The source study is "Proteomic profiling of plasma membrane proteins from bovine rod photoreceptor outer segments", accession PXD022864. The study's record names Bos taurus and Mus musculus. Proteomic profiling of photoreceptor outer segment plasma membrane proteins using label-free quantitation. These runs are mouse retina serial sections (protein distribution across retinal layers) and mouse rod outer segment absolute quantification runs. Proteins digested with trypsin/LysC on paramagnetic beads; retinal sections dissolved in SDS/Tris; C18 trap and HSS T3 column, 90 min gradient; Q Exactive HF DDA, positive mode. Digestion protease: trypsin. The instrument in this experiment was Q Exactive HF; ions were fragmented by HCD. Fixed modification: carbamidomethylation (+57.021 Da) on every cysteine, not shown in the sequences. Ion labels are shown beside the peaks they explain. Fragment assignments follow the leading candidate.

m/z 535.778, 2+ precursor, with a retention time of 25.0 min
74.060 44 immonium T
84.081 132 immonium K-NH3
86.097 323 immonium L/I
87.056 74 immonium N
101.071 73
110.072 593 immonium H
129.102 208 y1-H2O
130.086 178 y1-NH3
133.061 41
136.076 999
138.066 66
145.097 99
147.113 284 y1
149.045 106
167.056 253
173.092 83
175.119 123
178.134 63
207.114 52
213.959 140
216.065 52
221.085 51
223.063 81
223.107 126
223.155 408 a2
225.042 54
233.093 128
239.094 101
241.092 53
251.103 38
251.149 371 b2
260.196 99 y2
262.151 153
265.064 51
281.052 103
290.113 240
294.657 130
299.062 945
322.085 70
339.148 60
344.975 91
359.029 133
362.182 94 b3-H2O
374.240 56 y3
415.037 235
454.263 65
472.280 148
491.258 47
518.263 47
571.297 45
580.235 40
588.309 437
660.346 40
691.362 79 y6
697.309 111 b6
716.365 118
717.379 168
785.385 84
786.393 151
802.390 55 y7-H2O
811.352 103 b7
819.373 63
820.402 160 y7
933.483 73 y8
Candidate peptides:
1. HLETTDNIK | 99%
Matched intensity: 35%
Protein's organism: Mus musculus
Order not fixed by the main ion series: T4-D6